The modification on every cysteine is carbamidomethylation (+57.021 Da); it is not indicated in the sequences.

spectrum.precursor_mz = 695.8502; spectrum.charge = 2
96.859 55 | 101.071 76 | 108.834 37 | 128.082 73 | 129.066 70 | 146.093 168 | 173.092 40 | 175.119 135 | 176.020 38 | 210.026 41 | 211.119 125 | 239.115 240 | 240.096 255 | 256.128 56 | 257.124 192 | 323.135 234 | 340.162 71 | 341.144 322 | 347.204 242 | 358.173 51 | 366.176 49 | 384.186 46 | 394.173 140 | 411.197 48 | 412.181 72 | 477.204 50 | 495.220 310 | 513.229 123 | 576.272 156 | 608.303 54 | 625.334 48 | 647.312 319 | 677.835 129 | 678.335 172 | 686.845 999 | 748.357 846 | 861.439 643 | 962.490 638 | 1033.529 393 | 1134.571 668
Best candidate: QQTATLTANDATR (confidence 99%)
Chemical formula: C55H95N19O23
Calculated mass: 1389.6848 Da
Precursor mass error: +0.7 ppm
Explained intensity: 78%
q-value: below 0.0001
Protein's organism: Pseudomonas aeruginosa
Precursor neutral mass: 1389.686 Da
Order taken from the database: N9-D10, A11-T12
Annotated peaks:
  175.119 y1
  347.204 y3
  576.272 y5
  647.312 y6
  748.357 y7
  861.439 y8
  962.490 y9
  1033.529 y10
  1134.571 y11
  257.124 b2
  358.173 b3
  239.115 b2-18
  240.096 b2-17
  340.162 b3-18
  341.144 b3-17
  411.197 b4-18
  412.181 b4-17
  513.229 b5-17
  625.334 b6-18
  101.071 a1
  686.845 precursor-18(2+)
  173.092 int(TA)

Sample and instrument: The sample originates from Pseudomonas aeruginosa PAO1. Recorded for this sample: strain: PAO1; material: cell lysate; medium: iron-starvation medium. Enzyme: trypsin. Data acquired on Q Exactive.